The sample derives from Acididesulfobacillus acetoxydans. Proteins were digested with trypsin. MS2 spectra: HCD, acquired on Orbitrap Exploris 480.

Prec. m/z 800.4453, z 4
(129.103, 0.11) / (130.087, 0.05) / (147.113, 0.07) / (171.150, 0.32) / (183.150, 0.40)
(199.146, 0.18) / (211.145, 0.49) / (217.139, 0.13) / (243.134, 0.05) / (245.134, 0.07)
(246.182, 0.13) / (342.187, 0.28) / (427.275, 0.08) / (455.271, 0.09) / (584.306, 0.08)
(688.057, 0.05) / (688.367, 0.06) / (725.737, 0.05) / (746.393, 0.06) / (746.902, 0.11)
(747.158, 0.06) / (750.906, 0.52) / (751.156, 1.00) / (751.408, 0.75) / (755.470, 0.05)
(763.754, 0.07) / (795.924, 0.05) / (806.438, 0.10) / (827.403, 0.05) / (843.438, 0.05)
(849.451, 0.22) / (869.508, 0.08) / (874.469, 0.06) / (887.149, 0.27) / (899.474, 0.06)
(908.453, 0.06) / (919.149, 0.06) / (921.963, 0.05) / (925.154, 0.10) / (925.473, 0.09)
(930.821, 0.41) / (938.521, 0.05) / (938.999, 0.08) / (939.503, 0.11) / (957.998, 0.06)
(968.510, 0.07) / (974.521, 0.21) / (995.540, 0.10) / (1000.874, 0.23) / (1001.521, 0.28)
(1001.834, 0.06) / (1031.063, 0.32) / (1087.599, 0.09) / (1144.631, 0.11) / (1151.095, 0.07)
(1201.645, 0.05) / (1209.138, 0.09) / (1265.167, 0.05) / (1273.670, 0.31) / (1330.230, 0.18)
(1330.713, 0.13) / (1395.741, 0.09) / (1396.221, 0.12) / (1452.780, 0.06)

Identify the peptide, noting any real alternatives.
VVPLMIEENILAEAERVAQSHNGPILEVK
Confidence in the match: 99%

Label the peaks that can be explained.
129.103 y1-H2O, 130.087 y1-NH3, 147.113 y1, 171.150 a2, 199.146 b2, 246.182 y2, 342.187 int. PLM, 455.271 int. PLMI, 750.906 y27^4+, 751.156 y27^4+ isotope, 751.408 y27^4+ 2nd isotope, 755.470 y7, 795.924 precursor-H2O^4+, 806.438 y22^3+, 849.451 y23^3+, 869.508 y8, 874.469 y16^2+, 887.149 y24^3+, 930.821 y25^3+, 938.999 y17^2+, 939.503 y17^2+ isotope, 968.510 y26^3+, 974.521 y18^2+, 1000.874 y27^3+, 1031.063 y19^2+, 1087.599 y20^2+, 1144.631 y21^2+, 1209.138 y22^2+, 1265.167 y23-NH3^2+, 1273.670 y23^2+, 1330.230 y24^2+, 1395.741 y25^2+